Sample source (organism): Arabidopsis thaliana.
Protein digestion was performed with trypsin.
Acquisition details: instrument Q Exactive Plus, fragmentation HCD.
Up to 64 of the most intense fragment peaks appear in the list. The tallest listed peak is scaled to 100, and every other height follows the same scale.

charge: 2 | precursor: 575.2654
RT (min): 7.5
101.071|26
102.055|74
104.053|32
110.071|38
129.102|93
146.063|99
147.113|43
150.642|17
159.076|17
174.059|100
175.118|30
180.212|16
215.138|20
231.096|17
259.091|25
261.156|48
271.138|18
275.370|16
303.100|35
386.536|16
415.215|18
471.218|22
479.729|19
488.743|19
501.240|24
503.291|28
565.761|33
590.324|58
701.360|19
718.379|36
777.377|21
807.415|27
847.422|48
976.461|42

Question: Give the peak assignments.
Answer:
y1 147.113
y2 261.156
y3 503.291
y4 590.324
y5 718.379
y6 847.422
y7 976.461
y7^2 488.743
b1 174.059
b2 303.100
y1-H2O 129.102
y5-NH3 701.360
y6-H2O^2 415.215
y7-H2O^2 479.729
a1 146.063
internal EE-CO 231.096
internal EE 259.091
imm Q 101.071
imm E 102.055
imm M 104.053

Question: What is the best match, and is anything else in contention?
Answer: [Acetyl]-MEEQSK[GG]NK
Confidence: 99%

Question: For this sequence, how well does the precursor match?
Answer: The calculated m/z comes out at 575.2639, for an error of +2.7 ppm.

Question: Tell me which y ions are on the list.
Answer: y1, y2, y3, y4, y5, y6 and y7.

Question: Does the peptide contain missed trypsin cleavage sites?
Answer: It has none.